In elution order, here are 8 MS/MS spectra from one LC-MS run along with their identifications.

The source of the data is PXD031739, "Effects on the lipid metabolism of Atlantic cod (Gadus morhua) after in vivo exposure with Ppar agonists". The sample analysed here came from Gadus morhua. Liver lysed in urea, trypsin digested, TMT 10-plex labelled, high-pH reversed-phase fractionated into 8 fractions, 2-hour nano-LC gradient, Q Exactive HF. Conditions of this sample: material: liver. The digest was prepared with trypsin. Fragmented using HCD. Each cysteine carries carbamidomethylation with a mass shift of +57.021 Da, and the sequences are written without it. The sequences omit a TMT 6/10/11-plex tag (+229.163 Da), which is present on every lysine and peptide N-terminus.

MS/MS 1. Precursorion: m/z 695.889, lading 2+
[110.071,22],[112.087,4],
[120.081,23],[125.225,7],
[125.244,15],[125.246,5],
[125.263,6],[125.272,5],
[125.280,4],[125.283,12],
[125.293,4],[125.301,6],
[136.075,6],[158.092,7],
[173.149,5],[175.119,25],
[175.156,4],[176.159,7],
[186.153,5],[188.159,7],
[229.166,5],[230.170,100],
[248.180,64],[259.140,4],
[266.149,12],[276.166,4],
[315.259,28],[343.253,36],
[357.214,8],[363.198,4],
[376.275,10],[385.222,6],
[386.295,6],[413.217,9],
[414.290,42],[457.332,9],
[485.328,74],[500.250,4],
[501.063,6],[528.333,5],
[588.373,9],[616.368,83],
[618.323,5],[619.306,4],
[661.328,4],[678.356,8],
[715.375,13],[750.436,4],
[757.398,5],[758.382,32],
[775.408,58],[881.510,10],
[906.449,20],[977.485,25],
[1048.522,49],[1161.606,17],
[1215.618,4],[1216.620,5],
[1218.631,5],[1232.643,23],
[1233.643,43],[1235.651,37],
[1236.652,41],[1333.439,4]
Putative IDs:
#1 LAAMPPAFSTR (99%)
Calculated mass: 1389.7641 Da
Matched peaks:
175.119,y1
276.166,y2
363.198,y3
678.356,y6
775.408,y7
906.449,y8
977.485,y9
1048.522,y10
343.253,b1
414.290,b2
485.328,b3
616.368,b4
881.510,b7
158.092,y1-17
259.140,y2-17
661.328,y6-17
757.398,y7-18
758.382,y7-17
315.259,a1
386.295,a2
457.332,a3
588.373,a4
266.149,PPA internal
413.217,PPAF internal
500.250,PPAFS internal
112.087,imm. R-17
120.081,imm. F
230.170,whole tag

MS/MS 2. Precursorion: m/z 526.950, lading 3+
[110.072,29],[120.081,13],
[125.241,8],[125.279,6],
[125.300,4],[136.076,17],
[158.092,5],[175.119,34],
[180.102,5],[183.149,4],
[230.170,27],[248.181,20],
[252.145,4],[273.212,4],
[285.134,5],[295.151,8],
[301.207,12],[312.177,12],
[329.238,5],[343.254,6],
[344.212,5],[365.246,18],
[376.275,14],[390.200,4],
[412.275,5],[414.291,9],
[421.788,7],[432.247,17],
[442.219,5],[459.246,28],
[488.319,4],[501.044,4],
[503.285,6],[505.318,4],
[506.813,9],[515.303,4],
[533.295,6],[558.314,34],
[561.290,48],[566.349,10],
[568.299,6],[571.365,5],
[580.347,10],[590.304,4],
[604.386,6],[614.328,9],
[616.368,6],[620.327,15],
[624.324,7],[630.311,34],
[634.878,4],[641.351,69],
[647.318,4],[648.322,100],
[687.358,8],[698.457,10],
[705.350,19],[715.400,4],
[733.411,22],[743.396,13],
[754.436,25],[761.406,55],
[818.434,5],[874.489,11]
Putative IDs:
#1 AMESLIM(ox)VFHR (99%)
Calculated mass: 1577.8261 Da | Protein match: Protein S100 (s100a10a, A0A8C5AZX1)
Matched peaks:
175.119,y1
312.177,y2
459.246,y3
558.314,y4
705.350,y5
818.434,y6
301.207,b1
432.247,b2
561.290,b3
648.322,b4
761.406,b5
874.489,b6
158.092,y1-17
295.151,y2-17
442.219,y3-17
641.351,y5-64
754.436,y6-64
630.311,b4-18
743.396,b5-18
273.212,a1
533.295,a3
620.327,a4
733.411,a5
285.134,FH internal
110.072,imm. H
120.081,imm. F
230.170,whole tag

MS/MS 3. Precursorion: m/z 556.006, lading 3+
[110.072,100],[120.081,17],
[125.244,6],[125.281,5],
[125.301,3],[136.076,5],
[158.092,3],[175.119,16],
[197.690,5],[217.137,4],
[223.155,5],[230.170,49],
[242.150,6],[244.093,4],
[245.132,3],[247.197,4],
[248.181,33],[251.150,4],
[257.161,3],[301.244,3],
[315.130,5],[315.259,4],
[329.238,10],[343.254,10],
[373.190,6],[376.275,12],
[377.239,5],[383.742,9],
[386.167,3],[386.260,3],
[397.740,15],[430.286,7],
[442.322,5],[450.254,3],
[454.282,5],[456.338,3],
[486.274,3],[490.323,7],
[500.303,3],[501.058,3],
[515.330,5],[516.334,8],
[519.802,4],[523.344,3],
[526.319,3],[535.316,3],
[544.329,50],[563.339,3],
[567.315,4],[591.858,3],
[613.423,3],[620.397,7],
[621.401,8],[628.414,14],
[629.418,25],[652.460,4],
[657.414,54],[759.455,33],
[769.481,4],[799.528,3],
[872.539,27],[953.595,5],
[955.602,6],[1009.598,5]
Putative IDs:
#1 VTNLHLMLQLVR (99%)
Calculated mass: 1664.9963 Da | Protein match: General vesicular transport factor p115 (uso1, A0A8C5BA87)
Matched peaks:
175.119,y1
515.330,y4
628.414,y5
759.455,y6
872.539,y7
1009.598,y8
329.238,b1
430.286,b2
544.329,b3
657.414,b4
397.740,b5^2
454.282,b6^2
519.802,b7^2
158.092,y1-17
257.161,y2-17
526.319,b3-18
301.244,a1
516.334,a3
629.418,a4
217.137,LM-28 internal
223.155,LH-28 internal
242.150,LQ internal
245.132,LM internal
251.150,LH internal
373.190,MLQ internal
486.274,LMLQ internal
110.072,imm. H
230.170,whole tag

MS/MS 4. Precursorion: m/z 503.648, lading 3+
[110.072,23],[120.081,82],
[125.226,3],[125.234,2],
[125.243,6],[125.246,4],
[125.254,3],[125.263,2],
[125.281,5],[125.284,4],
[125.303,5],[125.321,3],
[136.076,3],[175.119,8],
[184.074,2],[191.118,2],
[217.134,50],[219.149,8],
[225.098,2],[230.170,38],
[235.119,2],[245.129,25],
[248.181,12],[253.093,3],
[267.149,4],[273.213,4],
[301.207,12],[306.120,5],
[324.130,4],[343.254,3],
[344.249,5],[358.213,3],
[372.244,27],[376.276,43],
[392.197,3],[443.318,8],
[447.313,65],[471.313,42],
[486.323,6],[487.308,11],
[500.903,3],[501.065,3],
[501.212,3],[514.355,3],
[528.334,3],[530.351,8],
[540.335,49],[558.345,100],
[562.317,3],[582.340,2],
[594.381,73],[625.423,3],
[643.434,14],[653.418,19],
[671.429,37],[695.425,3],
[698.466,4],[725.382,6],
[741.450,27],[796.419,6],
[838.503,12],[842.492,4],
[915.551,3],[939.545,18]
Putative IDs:
#1 AAVSIPFFAK (99%)
Calculated mass: 1507.9168 Da
Matched peaks:
376.276,y1
447.313,y2
594.381,y3
741.450,y4
838.503,y5
301.207,b1
372.244,b2
471.313,b3
558.345,b4
671.429,b5
915.551,b7
540.335,b4-18
653.418,b5-18
273.213,a1
344.249,a2
443.318,a3
530.351,a4
643.434,a5
217.134,PF-28 internal
245.129,PF internal
358.213,IPF internal
392.197,PFF internal
120.081,imm. F
230.170,whole tag

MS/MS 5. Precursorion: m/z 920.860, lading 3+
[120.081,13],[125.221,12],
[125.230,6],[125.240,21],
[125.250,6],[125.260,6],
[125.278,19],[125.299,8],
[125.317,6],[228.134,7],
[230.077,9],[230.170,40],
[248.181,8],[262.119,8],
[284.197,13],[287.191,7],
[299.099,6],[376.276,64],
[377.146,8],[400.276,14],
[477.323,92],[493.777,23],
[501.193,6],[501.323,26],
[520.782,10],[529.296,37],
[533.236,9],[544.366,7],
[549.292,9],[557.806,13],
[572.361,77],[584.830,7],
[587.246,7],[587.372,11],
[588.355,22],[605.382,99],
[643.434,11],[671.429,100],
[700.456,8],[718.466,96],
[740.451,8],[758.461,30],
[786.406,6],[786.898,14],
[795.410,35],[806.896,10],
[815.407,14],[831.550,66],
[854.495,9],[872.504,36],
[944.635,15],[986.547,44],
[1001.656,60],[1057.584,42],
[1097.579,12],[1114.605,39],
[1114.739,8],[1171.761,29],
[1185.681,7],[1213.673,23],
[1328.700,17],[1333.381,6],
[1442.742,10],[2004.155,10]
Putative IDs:
#1 GLTAVSNNAGVDNFGLGLLLQTK (99%)
Calculated mass: 2759.5587 Da | Protein match: Succinyl-CoA:3-ketoacid-coenzyme A transferase (OXCT1, A0A8C5ATV3)
Matched peaks:
376.276,y1
477.323,y2
605.382,y3
718.466,y4
831.550,y5
944.635,y6
1001.656,y7
1114.739,y8
1171.761,y9
287.191,b1
400.276,b2
501.323,b3
572.361,b4
671.429,b5
758.461,b6
872.504,b7
986.547,b8
1057.584,b9
1114.605,b10
1213.673,b11
1328.700,b12
1442.742,b13
587.372,y3-18
588.355,y3-17
700.456,y4-18
740.451,b6-18
854.495,b7-18
1097.579,b10-17
544.366,a4
643.434,a5
1185.681,a11
228.134,AGV internal
230.077,DN internal
262.119,NF internal
284.197,LGL internal
377.146,DNF internal
120.081,imm. F
230.170,whole tag

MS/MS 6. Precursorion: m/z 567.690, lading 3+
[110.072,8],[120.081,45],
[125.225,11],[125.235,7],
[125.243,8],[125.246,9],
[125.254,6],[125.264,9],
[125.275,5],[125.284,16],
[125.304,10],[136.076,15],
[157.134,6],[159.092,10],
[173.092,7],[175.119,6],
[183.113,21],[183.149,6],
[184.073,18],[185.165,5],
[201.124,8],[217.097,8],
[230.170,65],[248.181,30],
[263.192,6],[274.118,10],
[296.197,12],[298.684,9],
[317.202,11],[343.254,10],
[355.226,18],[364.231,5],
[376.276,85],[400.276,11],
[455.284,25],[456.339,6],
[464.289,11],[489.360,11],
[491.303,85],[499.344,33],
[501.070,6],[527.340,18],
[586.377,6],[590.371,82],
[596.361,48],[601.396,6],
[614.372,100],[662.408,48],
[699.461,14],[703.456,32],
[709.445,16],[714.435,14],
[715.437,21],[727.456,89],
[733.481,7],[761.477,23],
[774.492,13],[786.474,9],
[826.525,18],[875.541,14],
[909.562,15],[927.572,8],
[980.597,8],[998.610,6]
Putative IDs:
#1 SPLSIVTALVDK (99%)
Calculated mass: 1700.0490 Da | Protein match: HotDog ACOT-type domain-containing protein (acot9.1, A0A8C5A8P5)
Matched peaks:
376.276,y1
491.303,y2
590.371,y3
703.456,y4
774.492,y5
875.541,y6
317.202,b1
527.340,b3
614.372,b4
727.456,b5
826.525,b6
927.572,b7
998.610,b8
596.361,b4-18
709.445,b5-18
909.562,b7-18
980.597,b8-18
499.344,a3
586.377,a4
699.461,a5
173.092,TA internal
183.113,LS-18 internal
201.124,LS internal
230.170,whole tag

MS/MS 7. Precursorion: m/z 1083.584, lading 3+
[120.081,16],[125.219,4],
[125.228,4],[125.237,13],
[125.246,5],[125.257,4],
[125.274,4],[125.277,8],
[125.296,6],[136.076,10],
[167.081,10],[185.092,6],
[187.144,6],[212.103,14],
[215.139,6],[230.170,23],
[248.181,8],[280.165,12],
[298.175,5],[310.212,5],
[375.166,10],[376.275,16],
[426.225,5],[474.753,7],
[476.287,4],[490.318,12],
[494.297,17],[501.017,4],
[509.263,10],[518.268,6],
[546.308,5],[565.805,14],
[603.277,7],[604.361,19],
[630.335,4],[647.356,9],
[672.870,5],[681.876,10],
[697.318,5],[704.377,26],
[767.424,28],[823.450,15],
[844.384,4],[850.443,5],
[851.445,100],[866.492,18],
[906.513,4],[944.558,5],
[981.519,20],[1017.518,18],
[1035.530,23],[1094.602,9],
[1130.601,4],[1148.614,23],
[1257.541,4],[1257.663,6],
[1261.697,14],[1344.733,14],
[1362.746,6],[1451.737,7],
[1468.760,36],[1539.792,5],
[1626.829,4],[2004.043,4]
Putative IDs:
#1 SQTTGFPSLITIFSAPNYLDVYNNK (99%)
Calculated mass: 3247.7171 Da
Matched peaks:
376.275,y1
490.318,y2
604.361,y3
767.424,y4
866.492,y5
981.519,y6
1094.602,y7
1257.663,y8
1468.760,y10
1539.792,y11
1626.829,y12
546.308,b3
647.356,b4
704.377,b5
851.445,b6
1035.530,b8
1148.614,b9
1261.697,b10
1362.746,b11
1451.737,y10-17
630.335,b4-17
1017.518,b8-18
1130.601,b9-18
1344.733,b11-18
823.450,a6
167.081,PS-18 internal
185.092,PS internal
187.144,IT-28 internal
212.103,PN internal
215.139,IT internal
280.165,PSL-18 internal
298.175,PSL internal
375.166,PNY internal
603.277,PNYLD internal
120.081,imm. F
136.076,imm. Y
230.170,whole tag

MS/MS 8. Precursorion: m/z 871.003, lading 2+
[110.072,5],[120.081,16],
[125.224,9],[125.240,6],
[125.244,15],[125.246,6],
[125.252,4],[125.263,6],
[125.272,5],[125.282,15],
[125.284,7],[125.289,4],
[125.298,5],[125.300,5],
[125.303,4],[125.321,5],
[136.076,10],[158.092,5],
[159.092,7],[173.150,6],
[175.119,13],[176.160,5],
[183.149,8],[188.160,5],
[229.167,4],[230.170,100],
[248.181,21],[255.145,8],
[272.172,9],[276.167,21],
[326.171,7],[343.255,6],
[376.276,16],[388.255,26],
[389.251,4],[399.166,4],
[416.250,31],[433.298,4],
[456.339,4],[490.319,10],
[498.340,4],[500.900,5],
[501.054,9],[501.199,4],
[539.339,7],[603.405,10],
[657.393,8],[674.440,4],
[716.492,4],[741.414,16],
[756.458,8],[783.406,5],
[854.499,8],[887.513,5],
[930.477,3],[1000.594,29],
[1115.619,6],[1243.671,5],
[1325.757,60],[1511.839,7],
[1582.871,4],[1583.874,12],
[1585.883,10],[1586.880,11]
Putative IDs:
#1 WPIDLFQNLLPR (99%)
Calculated mass: 1739.9926 Da | Protein match: Alpha-1,4 glucan phosphorylase (PYGM, A0A8C5CAC6)
Matched peaks:
175.119,y1
272.172,y2
498.340,y4
887.513,y7
1000.594,y8
1115.619,y9
1325.757,y11
416.250,b1
741.414,b4
854.499,b5
1243.671,b8
158.092,y1-17
255.145,y2-17
388.255,a1
326.171,PID internal
120.081,imm. F
159.092,imm. W
230.170,whole tag